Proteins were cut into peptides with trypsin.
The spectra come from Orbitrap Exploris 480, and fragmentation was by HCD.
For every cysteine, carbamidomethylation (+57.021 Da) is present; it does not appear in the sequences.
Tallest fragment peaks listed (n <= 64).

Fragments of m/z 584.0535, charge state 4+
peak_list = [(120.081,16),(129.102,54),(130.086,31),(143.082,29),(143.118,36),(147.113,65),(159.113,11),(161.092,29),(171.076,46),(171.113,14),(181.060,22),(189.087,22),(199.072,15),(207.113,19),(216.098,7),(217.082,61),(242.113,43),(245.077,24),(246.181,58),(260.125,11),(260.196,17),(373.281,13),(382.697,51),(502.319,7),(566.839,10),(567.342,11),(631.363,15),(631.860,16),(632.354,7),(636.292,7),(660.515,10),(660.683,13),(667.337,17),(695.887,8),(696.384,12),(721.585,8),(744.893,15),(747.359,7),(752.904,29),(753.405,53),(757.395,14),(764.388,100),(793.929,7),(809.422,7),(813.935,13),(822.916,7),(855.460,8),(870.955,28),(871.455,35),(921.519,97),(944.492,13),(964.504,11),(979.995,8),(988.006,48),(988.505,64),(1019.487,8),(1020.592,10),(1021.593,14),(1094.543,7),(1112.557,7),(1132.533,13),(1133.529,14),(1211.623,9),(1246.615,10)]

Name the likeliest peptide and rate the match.
STAVSFNLYRVMTVPFCRGK
Chance of being right: 99%

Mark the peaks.
147.113,y1
667.337,y5
764.388,y6
382.697,y6²⁺
964.504,y8
757.395,y12²⁺
813.935,y13²⁺
870.955,y14²⁺
944.492,y15²⁺
988.006,y16²⁺
189.087,b2
260.125,b3
129.102,y1-H2O
130.086,y1-NH3
747.359,y6-NH3
171.076,b2-H2O
242.113,b3-H2O
161.092,a2
120.081,Imm-F
871.455,y14²⁺ 13C
988.505,y16²⁺ 13C

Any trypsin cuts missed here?
The sequence shows 2: after R10 and R18.

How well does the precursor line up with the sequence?
m/z calculated: 584.0528. Resulting error: +1.2 ppm.

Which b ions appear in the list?
b2 and b3.

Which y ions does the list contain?
y1, y5, y6, y8, y12, y13, y14, y15 and y16.